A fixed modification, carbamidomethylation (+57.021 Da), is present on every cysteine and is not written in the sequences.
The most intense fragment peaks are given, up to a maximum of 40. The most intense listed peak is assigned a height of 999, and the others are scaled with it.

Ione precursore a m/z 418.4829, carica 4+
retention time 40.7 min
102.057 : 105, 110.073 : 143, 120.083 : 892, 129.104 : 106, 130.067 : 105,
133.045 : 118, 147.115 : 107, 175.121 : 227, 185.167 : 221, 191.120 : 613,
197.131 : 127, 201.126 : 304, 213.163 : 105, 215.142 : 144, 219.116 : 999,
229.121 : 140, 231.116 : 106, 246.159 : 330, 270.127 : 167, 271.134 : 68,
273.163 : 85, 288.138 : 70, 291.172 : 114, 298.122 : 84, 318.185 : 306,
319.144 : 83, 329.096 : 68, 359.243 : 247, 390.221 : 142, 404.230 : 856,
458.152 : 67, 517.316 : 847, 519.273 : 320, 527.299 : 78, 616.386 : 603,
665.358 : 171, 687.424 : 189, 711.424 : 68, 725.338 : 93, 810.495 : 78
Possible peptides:
1. VELEN[Ammonia-loss]GHVVLAHVSGK (doubtful, 35%)
2. anything else (leaning, 65%)
Observed mass: 1669.902 Da
Ions assigned:
mz,ion
102.057,E immonium
110.073,H immonium
129.104,y1-H2O
147.115,y1
201.126,a2
229.121,b2
291.172,y3
527.299,y5
665.358,y13++
711.424,y7
810.495,y8

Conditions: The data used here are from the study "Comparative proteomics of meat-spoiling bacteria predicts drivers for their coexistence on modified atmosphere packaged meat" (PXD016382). The sample: material: bacterial cells; medium: meat simulation medium; time: exponential growth phase. The sample was digested using trypsin. How were the spectra acquired? On Q Exactive HF-X, using HCD.